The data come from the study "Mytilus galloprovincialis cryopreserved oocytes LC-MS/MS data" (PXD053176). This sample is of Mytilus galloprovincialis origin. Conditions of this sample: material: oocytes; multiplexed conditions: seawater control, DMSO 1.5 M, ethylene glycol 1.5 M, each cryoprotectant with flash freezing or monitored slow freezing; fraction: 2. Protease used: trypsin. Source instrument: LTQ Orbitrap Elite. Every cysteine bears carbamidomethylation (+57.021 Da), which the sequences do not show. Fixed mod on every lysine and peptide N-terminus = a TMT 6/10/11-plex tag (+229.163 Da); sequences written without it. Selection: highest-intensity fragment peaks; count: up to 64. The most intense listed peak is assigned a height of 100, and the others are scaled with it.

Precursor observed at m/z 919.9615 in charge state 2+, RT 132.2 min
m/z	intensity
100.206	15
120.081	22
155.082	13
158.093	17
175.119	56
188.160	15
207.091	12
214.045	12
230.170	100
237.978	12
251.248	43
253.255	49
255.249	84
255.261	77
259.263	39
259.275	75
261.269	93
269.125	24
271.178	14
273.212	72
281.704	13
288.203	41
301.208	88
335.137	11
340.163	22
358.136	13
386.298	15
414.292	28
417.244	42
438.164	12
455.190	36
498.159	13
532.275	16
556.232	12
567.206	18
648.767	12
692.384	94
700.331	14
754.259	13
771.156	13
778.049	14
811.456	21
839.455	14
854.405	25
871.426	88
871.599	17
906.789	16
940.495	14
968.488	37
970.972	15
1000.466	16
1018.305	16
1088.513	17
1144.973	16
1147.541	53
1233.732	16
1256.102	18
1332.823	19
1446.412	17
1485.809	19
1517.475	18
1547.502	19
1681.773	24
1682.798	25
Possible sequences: {"ALYDFEPGNADEIR": 0.99}
Modified residues: only the fixed ones
Molecular formula: C79[13C]4H124N19[15N]O27
Calculated mass: 1837.9049 Da
Error: +1.9 ppm
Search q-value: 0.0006
Taxon: Mytilus galloprovincialis
Precursor neutral mass: 1837.908 Da
Residues whose order the peaks leave open: Y3-D4, P7-A10
Explained peaks: 175.12: y1, 288.20: y2, 417.24: y3, 532.28: y4, 871.43: y8, 1000.47: y9, 1147.54: y10, 301.21: b1, 414.29: b2, 692.38: b4, 839.46: b5, 968.49: b6, 158.09: y1-NH3, 271.18: y2-NH3, 700.33: y6-NH3, 854.41: y8-NH3, 273.21: a1, 386.30: a2, 811.46: a5, 940.50: a6, 269.13: int. PGN, 340.16: int. PGNA, 358.14: int. GNAD, 455.19: int. PGNAD, 120.08: Imm-F, 230.17: intact tag